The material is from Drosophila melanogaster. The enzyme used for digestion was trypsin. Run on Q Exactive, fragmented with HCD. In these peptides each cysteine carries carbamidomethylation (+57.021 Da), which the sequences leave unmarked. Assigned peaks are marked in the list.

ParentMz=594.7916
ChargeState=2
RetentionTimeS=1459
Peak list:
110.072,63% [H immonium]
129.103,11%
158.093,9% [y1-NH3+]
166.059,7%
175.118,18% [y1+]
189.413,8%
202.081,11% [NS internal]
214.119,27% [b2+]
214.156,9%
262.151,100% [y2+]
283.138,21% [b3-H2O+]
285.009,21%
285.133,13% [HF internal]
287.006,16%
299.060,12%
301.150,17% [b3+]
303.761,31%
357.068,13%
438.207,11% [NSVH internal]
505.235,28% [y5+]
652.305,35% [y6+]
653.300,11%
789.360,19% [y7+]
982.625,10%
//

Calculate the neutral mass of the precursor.
The expression (m/z − 1.00728) × 2 evaluates to 1187.569 Da.

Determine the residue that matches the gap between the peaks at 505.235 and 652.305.
Difference 147.070, in line with phenylalanine (F) (residue mass 147.068).

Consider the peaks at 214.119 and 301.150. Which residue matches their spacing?
For a gap of 87.031, the match is serine (S), with residue mass 87.032.

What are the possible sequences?
VNSVHFAGDSR (0.99)

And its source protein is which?
Guanine nucleotide-binding protein subunit beta-2 (Gbeta76C, P29829), residues 62 to 72.

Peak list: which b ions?
b2 and b3.

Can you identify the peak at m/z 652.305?
m/z 652.305, ion y6+, the last 6 residues (FAGDSR), charge 1+.

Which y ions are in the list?
y1, y2, y5, y6 and y7.